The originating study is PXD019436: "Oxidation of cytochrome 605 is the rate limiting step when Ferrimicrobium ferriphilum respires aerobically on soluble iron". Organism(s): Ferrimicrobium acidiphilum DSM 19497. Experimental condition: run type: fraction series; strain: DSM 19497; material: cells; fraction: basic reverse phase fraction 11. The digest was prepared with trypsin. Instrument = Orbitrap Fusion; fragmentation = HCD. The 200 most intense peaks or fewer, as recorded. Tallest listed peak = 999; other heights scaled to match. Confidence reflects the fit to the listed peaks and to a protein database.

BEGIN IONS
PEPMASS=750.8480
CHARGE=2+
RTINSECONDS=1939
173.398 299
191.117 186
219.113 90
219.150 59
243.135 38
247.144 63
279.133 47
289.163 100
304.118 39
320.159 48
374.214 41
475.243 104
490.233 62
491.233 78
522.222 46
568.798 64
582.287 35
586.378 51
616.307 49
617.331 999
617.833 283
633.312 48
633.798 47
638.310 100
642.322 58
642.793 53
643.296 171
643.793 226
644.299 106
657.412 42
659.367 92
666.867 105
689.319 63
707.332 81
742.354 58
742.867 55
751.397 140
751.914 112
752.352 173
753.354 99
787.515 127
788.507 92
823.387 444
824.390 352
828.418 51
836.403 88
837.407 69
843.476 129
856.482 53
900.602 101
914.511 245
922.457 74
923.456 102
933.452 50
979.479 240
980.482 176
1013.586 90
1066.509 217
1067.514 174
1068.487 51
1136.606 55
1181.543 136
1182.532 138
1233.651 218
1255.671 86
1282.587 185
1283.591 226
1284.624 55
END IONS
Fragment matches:
191.117 a2
219.113 b2
289.163 y3
320.159 b3
475.243 y4
522.222 b5
638.310 y5
823.387 y7
824.390 y7 M+1
922.457 y8
979.479 y9
980.482 y9 M+1
1066.509 y10
1067.514 y10 M+1
1181.543 y11
1282.587 y12
1283.591 y12 M+1
Potential peptides: {"AFTDSGVANYWGGR": "99%"}
Modifications: none
Precursor mass error: +1.4 ppm
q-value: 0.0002
Neutral mass: 1499.681 Da
Termini: one end was not made by the enzyme
Residues whose order the peaks leave open: A1-F2, A8-N9, G12-R14